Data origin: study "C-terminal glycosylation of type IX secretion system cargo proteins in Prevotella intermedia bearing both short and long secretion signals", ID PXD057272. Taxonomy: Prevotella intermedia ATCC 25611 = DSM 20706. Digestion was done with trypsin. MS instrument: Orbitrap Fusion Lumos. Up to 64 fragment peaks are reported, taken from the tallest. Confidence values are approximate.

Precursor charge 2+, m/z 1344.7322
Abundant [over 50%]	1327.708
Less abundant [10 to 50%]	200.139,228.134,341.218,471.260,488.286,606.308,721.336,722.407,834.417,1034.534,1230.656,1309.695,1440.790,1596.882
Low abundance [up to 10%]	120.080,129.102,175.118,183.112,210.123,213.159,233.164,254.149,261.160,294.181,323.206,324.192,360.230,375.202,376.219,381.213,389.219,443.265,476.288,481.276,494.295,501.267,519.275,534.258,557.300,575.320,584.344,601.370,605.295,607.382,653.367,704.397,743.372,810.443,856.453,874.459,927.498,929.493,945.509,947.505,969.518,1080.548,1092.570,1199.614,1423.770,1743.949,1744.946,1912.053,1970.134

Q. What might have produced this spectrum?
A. QVIFLSADAFGVLPPVSILDSE[+14.0157]QTK
Posterior probability: 0.90
Runners-up: none found

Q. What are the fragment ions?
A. 120.080 -> imm F, 129.102 -> y1-H2O+, 200.139 -> a2+, 210.123 -> b2-H2O+, 213.159 -> int(VI), 228.134 -> b2+, 233.164 -> int(IF-CO), 261.160 -> int(IF), 294.181 -> int(PPV), 323.206 -> b3-H2O+, 324.192 -> b3-NH3+, 341.218 -> b3+, 360.230 -> int(VIF), 375.202 -> int(AFGV), 376.219 -> y3+, 381.213 -> int(PPVS), 471.260 -> b4-NH3+, 488.286 -> b4+, 494.295 -> int(PPVSI), 501.267 -> y4-H2O+, 519.275 -> y4+, 584.344 -> b5-NH3+, 601.370 -> b5+, 606.308 -> y5+, 607.382 -> int(PPVSIL), 721.336 -> y6+, 834.417 -> y7+, 856.453 -> b8-H2O+, 874.459 -> b8+, 927.498 -> b9-H2O+, 929.493 -> y8-H2O+, 945.509 -> b9+, 947.505 -> y8+, 1034.534 -> y9+, 1092.570 -> b10+, 1230.656 -> y11+, 1309.695 -> y12-H2O+, 1327.708 -> y12+, 1423.770 -> y13-NH3+, 1440.790 -> y13+, 1596.882 -> y15+, 1743.949 -> y16+, 1744.946 -> y16+ 13C

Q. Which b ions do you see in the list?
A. b2, b3, b4, b5, b8, b9 and b10.